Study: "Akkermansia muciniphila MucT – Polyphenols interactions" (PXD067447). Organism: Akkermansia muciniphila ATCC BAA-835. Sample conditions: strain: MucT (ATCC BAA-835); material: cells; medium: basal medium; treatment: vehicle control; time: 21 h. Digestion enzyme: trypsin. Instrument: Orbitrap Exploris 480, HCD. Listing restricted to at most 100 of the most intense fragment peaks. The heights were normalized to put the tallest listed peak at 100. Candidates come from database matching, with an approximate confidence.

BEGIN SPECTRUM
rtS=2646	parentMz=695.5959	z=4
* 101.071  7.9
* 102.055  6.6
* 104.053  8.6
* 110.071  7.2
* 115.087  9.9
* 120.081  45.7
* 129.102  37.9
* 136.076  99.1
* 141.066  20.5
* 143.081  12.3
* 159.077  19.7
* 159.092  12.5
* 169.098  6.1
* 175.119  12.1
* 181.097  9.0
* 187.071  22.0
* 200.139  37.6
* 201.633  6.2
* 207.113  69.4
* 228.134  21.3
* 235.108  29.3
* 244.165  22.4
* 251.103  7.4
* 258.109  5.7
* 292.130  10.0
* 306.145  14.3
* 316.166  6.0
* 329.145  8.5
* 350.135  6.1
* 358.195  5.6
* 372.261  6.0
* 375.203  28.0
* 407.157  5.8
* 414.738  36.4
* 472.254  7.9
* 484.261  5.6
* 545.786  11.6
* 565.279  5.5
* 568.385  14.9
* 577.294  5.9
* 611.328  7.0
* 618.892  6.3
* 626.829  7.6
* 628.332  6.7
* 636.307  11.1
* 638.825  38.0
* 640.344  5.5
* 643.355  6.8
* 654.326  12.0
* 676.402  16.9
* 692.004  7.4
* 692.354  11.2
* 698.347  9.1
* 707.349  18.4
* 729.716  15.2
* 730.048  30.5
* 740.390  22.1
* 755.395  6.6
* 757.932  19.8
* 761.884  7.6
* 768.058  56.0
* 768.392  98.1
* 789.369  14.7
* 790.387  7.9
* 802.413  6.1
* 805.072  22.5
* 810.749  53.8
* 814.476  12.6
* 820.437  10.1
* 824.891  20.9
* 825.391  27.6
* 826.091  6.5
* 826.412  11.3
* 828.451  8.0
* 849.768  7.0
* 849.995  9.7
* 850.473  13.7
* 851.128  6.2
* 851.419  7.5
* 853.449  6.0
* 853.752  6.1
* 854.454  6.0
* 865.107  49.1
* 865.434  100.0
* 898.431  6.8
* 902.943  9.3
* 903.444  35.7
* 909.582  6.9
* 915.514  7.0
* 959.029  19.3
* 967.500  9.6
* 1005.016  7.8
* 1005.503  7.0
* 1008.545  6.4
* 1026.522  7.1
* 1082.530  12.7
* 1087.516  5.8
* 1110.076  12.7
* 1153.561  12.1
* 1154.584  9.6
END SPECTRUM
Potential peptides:
1. ADYQDLIRGVAGEDWFDISPEARR [0.99]
Modified residues: none | Elemental formula: C122H183N35O40 | Calculated monoisotopic mass: 2778.3362 Da | Error: +6.6 ppm | Intensity explained: 53% | Cleavages seen: 16 of 23 | Protein: Lysine--tRNA ligase (lysS, B2UQ97) | Protein positions: 322-345 | Species: Akkermansia muciniphila
Matched peaks:
175.119: y1
201.633: y3 2+
358.195: y6 2+
414.738: y7 2+
472.254: y8 2+
545.786: y9 2+
638.825: y10 2+
789.369: y13 2+
824.891: y14 2+
902.943: y16 2+
654.326: y17 3+
729.716: y19 3+
768.058: y20 3+
810.749: y21 3+
865.107: y22 3+
903.444: y23 3+
187.071: b2
350.135: b3
611.328: y5-NH3
159.077: a2
228.134: internal GVA
258.109: internal AGE
292.130: internal YQ
407.157: internal DYQ
101.071: imm(Q)
102.055: imm(E)
120.081: imm(F)
136.076: imm(Y)
159.092: imm(W)
730.048: y19 3+ 13C
768.392: y20 3+ 13C
825.391: y14 2+ 13C
865.434: y22 3+ 13C
Probably co-isolated: SFAAADPLTDKIGQNVADFLAADM(ox)KR [z=4] - b2 235.108, b3 306.145, y4 565.279, y6 707.349, y7 820.437, y8 967.500, y9 1082.530, y10 1153.561